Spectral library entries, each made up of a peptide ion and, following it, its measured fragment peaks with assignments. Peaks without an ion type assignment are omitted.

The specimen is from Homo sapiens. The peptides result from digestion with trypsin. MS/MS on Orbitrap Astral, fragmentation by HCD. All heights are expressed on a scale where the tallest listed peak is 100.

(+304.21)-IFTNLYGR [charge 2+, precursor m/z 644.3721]
112.0869	44	imm R-NH3
136.0754	80	imm Y
158.0923	52	y1-NH3
175.1180	85	y1
305.2129	31	cleaved tag
378.1780	41	y3-NH3
390.3061	29	a1
395.2020	23	y3
418.2994	68	b1
476.2489	24	FTNL internal
565.3685	51	b2
605.3005	26	y5-NH3
752.4591	33	a4
780.4518	100	b4
870.4536	37	y7
1056.6204	26	b6
Reliability: near certain, 99%

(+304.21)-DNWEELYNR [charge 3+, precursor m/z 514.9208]
136.0749	14	imm Y
158.0913	13	y1-NH3
159.0913	89	imm W
175.1179	27	y1
243.1318	12	EL internal
272.1331	32	y2-NH3
347.6762	15	y5++
452.2276	54	y3
534.2820	54	b2
692.3694	38	a3
694.3475	100	y5
720.3527	25	b3
823.3993	14	y6
849.4183	19	b4
Reliability: very likely, 95%

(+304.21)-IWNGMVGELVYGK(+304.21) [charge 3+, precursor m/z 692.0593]
136.0756	23	imm Y
286.1377	21	VGE internal
305.2127	38	cleaved tag
418.2966	31	b1
451.3206	55	y1
508.3390	100	y2
671.4062	66	y3
718.4232	15	b3
770.4796	26	y4
775.4432	67	b4
906.4796	42	b5
1191.6229	16	b8
Reliability: near certain, 99%

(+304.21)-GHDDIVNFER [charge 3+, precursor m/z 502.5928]
110.0709	21	imm H
112.0861	3	imm R-NH3
158.0921	3	y1-NH3
175.1191	16	y1
214.1197	4	VN internal
250.1508	21	b2++
253.0921	3	HD internal
305.2123	4	cleaved tag
307.6637	23	b3++
356.1709	6	b4-H2O++
361.1855	3	VNF internal
362.2356	22	b1
365.1777	100	b4++
421.7187	7	b5++
451.2304	9	y3
548.2450	9	y4-NH3
565.2708	25	y4
664.3403	33	y5
729.3461	11	b4
777.4226	15	y6
892.4532	11	y7
1007.4842	8	y8
Reliability: near certain, 99%